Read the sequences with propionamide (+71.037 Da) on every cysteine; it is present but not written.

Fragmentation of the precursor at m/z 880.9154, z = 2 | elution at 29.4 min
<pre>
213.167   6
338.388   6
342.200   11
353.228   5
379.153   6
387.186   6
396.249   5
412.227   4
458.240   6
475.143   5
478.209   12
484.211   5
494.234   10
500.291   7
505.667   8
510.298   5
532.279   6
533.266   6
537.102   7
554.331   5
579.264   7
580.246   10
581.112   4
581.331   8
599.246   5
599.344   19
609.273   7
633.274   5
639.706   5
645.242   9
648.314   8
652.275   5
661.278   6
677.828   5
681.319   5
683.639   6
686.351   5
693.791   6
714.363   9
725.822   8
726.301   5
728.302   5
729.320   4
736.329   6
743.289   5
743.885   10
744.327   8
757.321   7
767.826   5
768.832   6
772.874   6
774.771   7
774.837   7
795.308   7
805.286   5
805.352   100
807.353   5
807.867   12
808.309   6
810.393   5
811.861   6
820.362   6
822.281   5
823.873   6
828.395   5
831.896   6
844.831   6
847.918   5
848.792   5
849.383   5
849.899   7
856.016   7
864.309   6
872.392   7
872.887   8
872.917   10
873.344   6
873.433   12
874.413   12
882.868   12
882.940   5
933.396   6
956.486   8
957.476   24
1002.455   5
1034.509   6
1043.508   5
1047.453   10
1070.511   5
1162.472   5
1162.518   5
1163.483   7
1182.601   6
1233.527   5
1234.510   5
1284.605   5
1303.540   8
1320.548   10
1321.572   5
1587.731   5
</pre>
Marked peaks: IVE internal at 342.200, VESA internal at 387.186, y3+ at 478.209, b5-H2O+ at 510.298, y4+ at 579.264, b6-H2O+ at 581.331, b6+ at 599.344, y11-NH3++ at 652.275, b7+ at 714.363, y13++ at 774.837, y6+ at 805.352, b8-H2O+ at 810.393, b8+ at 828.395, prec-NH3++ at 872.392, prec-NH3++ iso1 at 872.887, y7+ at 933.396, b9+ at 956.486, y8+ at 1047.453, y9+ at 1162.472, y9+ iso1 at 1163.483, y10+ at 1233.527, y11-NH3+ at 1303.540, y11+ at 1320.548
Proposed peptide: VIVESADNQPETCER
Match confidence: high, 99%
Close rivals: none close
Molecular formula: C71H117N21O29S; Calculated monoisotopic mass: 1759.8047 Da; From protein: Ankyrin-2 (ANK2, Q01484); Species: Homo sapiens; Observed mass: 1759.816 Da

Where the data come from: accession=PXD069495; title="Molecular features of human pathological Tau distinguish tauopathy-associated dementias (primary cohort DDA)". The sample was prepared from Homo sapiens. The protein sample was treated with trypsin for digestion. These spectra were measured on timsTOF Pro.